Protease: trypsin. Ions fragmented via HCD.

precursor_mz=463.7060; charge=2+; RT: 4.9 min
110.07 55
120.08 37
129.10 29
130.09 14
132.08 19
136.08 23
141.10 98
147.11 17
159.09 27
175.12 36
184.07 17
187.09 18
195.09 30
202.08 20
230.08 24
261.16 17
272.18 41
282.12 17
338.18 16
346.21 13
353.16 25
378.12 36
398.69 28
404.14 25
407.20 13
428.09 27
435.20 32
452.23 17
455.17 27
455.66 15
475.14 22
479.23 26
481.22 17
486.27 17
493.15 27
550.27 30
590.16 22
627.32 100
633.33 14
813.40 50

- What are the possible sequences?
  NDFAAM[+15.9949]NK, probability 99%

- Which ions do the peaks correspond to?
  120.08 immonium F, 129.10 y(1)-H2O, 130.09 y(1)-NH3, 147.11 y(1), 202.08 a(2), 230.08 b(2), 261.16 y(2), 479.23 y(4), 486.27 y(5)-CH4SO, 550.27 y(5), 633.33 y(6)-CH4SO

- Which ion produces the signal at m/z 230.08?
  The ion at m/z 230.08 is b(2), corresponding to the first 2 residues (ND), charge 1+.

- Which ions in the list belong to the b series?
  b2.